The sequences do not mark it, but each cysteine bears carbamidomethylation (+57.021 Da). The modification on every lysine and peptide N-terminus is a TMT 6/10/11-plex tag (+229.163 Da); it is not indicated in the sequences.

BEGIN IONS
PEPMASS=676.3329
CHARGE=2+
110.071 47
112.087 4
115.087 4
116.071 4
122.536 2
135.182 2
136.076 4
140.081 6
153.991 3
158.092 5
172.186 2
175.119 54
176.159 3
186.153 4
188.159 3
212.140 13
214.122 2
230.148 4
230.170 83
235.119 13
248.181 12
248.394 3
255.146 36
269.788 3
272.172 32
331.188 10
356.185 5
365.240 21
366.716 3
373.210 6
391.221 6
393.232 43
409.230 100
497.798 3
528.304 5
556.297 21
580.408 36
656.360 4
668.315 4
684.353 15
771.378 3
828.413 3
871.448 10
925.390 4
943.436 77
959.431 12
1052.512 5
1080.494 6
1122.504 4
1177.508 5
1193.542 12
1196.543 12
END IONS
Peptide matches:
1. YYQSGDHPR: 99%
PTMs: only the fixed ones
Molecular formula: C57[13C]4H87N16[15N]O18
Theoretical neutral mass: 1350.6520 Da
Precursor error: -0.5 ppm
Backbone bonds with an ion: 7 of 8
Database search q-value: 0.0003
Protein: Serine/threonine-protein kinase LATS1 (LATS1, O95835)
Position in protein: 861-869
Taxon: Homo sapiens
Neutral mass: 1350.651 Da
Peak annotations: 110.071 -> imm(H), 112.087 -> imm(R-NH3), 136.076 -> imm(Y), 158.092 -> y1-NH3, 175.119 -> y1, 230.170 -> tag ion, 235.119 -> int(HP), 255.146 -> y2-NH3, 272.172 -> y2, 365.240 -> a1, 391.221 -> y3-H2O, 393.232 -> b1, 409.230 -> y3, 528.304 -> a2, 556.297 -> b2, 656.360 -> a3, 668.315 -> y6, 684.353 -> b3, 828.413 -> b5, 943.436 -> b6, 959.431 -> y8, 1080.494 -> b7

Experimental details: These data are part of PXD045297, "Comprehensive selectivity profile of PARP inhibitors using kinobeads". Source species: Homo sapiens. Kinobeads competition pull-down with PARP inhibitors (olaparib, talazoparib, niraparib) in a lysate mix of human cell lines and placenta, in a 9-point dose-response with TMT quantification. The aim is to find kinase off-targets of each inhibitor. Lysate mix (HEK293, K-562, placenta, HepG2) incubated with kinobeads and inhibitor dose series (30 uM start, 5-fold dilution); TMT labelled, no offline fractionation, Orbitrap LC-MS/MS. The sample: material: lysate mix of HEK293, K-562, HepG2 cells and placenta; method: kinobeads pull-down, TMT labelled. Enzyme: trypsin.